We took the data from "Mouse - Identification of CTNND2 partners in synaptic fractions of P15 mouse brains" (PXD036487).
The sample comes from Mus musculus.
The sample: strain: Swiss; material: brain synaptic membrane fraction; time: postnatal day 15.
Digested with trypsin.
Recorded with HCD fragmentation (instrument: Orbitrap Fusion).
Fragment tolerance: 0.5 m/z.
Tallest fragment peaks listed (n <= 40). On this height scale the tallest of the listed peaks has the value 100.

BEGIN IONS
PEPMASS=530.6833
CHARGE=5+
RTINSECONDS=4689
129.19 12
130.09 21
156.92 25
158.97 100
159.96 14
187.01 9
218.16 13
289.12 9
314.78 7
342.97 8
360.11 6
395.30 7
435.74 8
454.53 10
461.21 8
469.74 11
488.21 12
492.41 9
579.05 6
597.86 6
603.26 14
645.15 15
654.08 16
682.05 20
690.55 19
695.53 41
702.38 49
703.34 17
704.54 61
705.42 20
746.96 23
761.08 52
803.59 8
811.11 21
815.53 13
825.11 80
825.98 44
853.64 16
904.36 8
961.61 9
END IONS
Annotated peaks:
y(2) 218.16
y(3) 289.12
y(4) 360.11
y(5) 488.21
y(6) 603.26
y(7) 702.38
y(8) 815.53
b(3) 395.30
b(11)++ 654.08
b(12)++ 704.54
b(13)++ 761.08
b(14)++ 825.11
y(1)-H2O 129.19
y(1)-NH3 130.09
b(12)-H2O++ 695.53
imm(W) 158.97
y(7) 13C 703.34
Proposed peptides: {"THRPFPRLDEGTIQWIVDQAAAK": "99%"}
Mods: none
Calculated monoisotopic mass: 2648.3823 Da
Explained intensity: 62%
Cleavages seen: 12 of 22
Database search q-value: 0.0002
Protein match: Myotubularin-related protein 5 (Sbf1, Q6ZPE2)
Location: 501-523
Protein's organism: Mus musculus
Observed mass: 2648.380 Da
Stretches of unproven order: T1-R3, P4-G11, A22-K23